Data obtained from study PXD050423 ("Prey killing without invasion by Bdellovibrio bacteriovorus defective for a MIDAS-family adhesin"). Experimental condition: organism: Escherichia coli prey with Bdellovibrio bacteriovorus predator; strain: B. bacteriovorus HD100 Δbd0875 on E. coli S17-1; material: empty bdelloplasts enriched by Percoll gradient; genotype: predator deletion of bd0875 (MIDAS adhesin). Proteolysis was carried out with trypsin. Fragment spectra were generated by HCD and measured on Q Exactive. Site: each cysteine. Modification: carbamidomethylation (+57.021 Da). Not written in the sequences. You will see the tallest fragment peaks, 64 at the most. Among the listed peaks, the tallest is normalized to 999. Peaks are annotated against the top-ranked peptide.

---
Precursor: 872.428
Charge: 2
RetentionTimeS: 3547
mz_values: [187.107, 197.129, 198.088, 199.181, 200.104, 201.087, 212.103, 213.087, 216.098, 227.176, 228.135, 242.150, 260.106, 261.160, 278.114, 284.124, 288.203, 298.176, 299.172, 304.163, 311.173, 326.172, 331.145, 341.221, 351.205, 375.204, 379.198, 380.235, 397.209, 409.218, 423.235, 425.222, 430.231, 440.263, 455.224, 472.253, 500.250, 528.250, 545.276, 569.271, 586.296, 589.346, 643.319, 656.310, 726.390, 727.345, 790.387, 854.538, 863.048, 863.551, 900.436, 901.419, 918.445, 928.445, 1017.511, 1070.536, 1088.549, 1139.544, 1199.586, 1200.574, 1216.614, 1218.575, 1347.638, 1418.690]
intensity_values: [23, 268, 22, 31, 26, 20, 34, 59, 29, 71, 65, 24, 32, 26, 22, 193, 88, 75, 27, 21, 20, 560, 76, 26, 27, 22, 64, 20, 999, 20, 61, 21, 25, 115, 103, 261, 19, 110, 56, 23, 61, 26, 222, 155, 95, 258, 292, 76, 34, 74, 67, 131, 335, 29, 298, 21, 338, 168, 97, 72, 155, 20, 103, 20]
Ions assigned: 304.163: y2 +ER | 375.204: y3 +A | 472.253: y4 +P | 586.296: y5 +N | 643.319: y6 +G | 790.387: y7 +F | 918.445: y8 +Q | 1017.511: y9 +V | 1088.549: y10 +A | 1216.614: y11 +Q | 1418.690: y13 +AM | 197.129: b2 +[+26.0157]-LG | 326.172: b3 +E | 397.209: b4 +A | 528.250: b5 +M | 656.310: b6 +Q | 727.345: b7 +A | 455.224: y4-NH3 | 569.271: y5-NH3 | 900.436: y8-H2O | 901.419: y8-NH3 | 1070.536: y10-H2O | 1199.586: y11-NH3 | 379.198: b4-H2O | 298.176: a3 | 200.104: int(QA) | 201.087: int(EA) | 212.103: int(NP) | 228.135: int(VQ) | 260.106: int(MQ) | 299.172: int(QAV) | 331.145: int(AMQ)
Sequence: [+26.0157]-LGEAMQAVQFGNPAER
Probability correct: 90%
Intensity explained: 76%; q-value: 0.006